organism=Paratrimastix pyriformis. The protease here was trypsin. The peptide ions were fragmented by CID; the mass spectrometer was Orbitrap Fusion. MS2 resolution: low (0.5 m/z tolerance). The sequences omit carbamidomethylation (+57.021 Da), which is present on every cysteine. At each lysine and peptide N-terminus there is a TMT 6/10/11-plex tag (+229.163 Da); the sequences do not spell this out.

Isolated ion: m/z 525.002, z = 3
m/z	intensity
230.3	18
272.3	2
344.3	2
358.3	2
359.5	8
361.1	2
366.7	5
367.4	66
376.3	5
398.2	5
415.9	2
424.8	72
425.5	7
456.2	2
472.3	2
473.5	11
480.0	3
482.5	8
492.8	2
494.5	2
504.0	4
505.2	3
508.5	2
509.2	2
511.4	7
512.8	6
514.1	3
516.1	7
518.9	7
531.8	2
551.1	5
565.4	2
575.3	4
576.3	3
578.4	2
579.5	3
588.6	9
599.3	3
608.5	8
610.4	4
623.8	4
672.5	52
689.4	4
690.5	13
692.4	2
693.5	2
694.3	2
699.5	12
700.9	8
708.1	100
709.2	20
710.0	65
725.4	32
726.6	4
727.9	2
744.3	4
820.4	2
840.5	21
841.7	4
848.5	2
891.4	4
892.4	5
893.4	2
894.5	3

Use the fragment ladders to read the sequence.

With m/z 525.002 and charge 3+, the precursor has a neutral mass of 1571.984 Da.

b ions, from the N-terminus, starting at a proton (1.007):
b2 398.2: +397.2 = perhaps A + P, after taking off the terminal +229.16 (order unknown)
b3 511.4: +113.2 = L/I
b4 610.4: +99.0 = V
b5 725.4: +115.0 = D
b6 840.5: +115.1 = D
The last b ion falls 714.5 short of MH+ minus water, which corresponds to perhaps K(+229.16) + K(+229.16)

Together the steps give <gap 397.2>LVDD<gap 714.5>, with each open stretch written as its mass. Leu and Ile weigh the same, so both are written L.

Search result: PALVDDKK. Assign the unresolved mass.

397.2: [+229.1629]-PA, 397.253 by calculation
714.5: K[+229.1629]K[+229.1629], 714.516 by calculation
Whole peptide: calculated 1571.986 Da, measured 1571.984.

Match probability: 0.99
Peaks accounted for: 376.3 (y1), 367.4 (y2^2+), 424.8 (y3^2+), 531.8 (y5^2+), 588.6 (y6^2+), 623.8 (y7^2+), 398.2 (b2), 511.4 (b3), 610.4 (b4), 725.4 (b5), 840.5 (b6), 473.5 (y4-H2O^2+), 726.6 (b5 iso1)